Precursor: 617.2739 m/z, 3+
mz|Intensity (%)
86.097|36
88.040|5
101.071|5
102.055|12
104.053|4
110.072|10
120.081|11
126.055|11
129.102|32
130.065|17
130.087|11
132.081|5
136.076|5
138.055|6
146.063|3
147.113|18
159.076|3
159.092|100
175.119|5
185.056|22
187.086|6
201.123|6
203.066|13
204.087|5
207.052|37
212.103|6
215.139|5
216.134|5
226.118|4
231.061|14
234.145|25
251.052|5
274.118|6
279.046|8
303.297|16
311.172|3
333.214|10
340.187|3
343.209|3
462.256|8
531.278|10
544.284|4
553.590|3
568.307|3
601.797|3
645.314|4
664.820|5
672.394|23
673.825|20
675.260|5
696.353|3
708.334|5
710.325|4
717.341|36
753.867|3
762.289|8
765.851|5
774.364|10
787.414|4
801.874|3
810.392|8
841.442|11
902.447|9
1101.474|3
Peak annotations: W immonium at 159.092 | L/I immonium at 86.097 | y14++ at 717.341 | y1-H2O+ at 129.102 | y2+ at 234.145 | y6+ at 672.394 | y13++ at 673.825 | y1+ at 147.113 | b2+ at 231.061 | a2+ at 203.066 | E immonium at 102.055 | y1-NH3+ at 130.087 | y3+ at 333.214 | y8+ at 902.447 | y4+ at 462.256 | int(WS) at 274.118 | y2-H2O+ at 216.134 | y14-H2O++ at 708.334 | a1+ at 88.040 | y13-H2O++ at 664.820 | y10++ at 544.284 | y12++ at 645.314 | y7+ at 787.414 | y15-NH3++ at 801.874 | y11++ at 601.797 | int(PIE) at 340.187
Top candidate: DDWSGSDGKDDPIEVSK [99%]
Molecular formula: C77H116N20O33 | Theoretical neutral mass: 1848.8014 Da | Explained intensity: 60% | Bond coverage: 13 of 16 | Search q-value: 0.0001 | Measured neutral mass: 1848.800 Da

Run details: Species: Mus musculus. Sample details: strain: TSGFP trophoblast stem cell line; material: trophoblast stem cells; genotype: Tbl1x-3xFlag overexpression; treatment: PD0325901; dose: 3 µM; extract: anti-FLAG co-immunoprecipitation of nuclear extract, on-bead digest; method: Q Exactive HF. Proteins were digested with trypsin. The data were collected using HCD fragmentation.